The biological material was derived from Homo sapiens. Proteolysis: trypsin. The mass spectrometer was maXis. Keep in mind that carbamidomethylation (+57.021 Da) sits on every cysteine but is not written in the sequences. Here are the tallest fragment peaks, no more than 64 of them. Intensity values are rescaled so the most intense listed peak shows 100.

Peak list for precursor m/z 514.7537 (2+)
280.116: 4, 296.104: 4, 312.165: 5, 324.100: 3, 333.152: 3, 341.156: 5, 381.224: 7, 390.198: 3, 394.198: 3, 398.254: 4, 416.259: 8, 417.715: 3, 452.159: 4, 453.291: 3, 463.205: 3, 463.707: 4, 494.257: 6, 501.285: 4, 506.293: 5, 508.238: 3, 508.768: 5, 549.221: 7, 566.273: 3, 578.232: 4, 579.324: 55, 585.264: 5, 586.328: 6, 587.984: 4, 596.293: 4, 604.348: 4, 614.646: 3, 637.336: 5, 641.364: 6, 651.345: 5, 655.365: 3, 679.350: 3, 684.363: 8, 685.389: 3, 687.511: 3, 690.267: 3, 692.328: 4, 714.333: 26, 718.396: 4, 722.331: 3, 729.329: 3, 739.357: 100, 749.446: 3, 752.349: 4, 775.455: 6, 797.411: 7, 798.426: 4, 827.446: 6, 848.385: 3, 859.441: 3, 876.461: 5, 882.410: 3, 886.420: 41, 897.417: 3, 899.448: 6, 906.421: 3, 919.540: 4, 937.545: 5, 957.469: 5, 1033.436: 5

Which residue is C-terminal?
Arginine (R).

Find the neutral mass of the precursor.
It comes to 1027.493 Da, via (m/z − 1.00728) × 2.

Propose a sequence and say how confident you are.
AAFCYQIR
Confidence: confident
Other possibilities: none

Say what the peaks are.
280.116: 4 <n/a>, 296.104: 4 <CY-28 internal>, 312.165: 5 <n/a>, 324.100: 3 <CY internal>, 333.152: 3 <n/a>, 341.156: 5 <n/a>, 381.224: 7 <n/a>, 390.198: 3 <n/a>, 394.198: 3 <n/a>, 398.254: 4 <n/a>, 416.259: 8 <y3>, 417.715: 3 <n/a>, 452.159: 4 <CYQ internal>, 453.291: 3 <n/a>, 463.205: 3 <n/a>, 463.707: 4 <n/a>, 494.257: 6 <n/a>, 501.285: 4 <n/a>, 506.293: 5 <n/a>, 508.238: 3 <n/a>, 508.768: 5 <n/a>, 549.221: 7 <n/a>, 566.273: 3 <n/a>, 578.232: 4 <n/a>, 579.324: 55 <y4>, 585.264: 5 <n/a>, 586.328: 6 <n/a>, 587.984: 4 <n/a>, 596.293: 4 <n/a>, 604.348: 4 <n/a>, 614.646: 3 <n/a>, 637.336: 5 <n/a>, 641.364: 6 <n/a>, 651.345: 5 <n/a>, 655.365: 3 <n/a>, 679.350: 3 <n/a>, 684.363: 8 <n/a>, 685.389: 3 <n/a>, 687.511: 3 <n/a>, 690.267: 3 <n/a>, 692.328: 4 <n/a>, 714.333: 26 <n/a>, 718.396: 4 <n/a>, 722.331: 3 <y5-17>, 729.329: 3 <n/a>, 739.357: 100 <y5>, 749.446: 3 <n/a>, 752.349: 4 <n/a>, 775.455: 6 <n/a>, 797.411: 7 <n/a>, 798.426: 4 <n/a>, 827.446: 6 <n/a>, 848.385: 3 <n/a>, 859.441: 3 <n/a>, 876.461: 5 <n/a>, 882.410: 3 <n/a>, 886.420: 41 <y6>, 897.417: 3 <n/a>, 899.448: 6 <n/a>, 906.421: 3 <n/a>, 919.540: 4 <n/a>, 937.545: 5 <n/a>, 957.469: 5 <y7>, 1033.436: 5 <n/a>

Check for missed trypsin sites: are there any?
There are none.

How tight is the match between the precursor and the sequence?
Computed m/z 514.7527, giving +1.9 ppm error.

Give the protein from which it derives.
Hepatocyte growth factor-like protein (MST1, P26927), residues 352 to 359.

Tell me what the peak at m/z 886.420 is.
m/z: 886.420 | Ion: y6 | Description: the last 6 residues (FCYQIR), charge 1+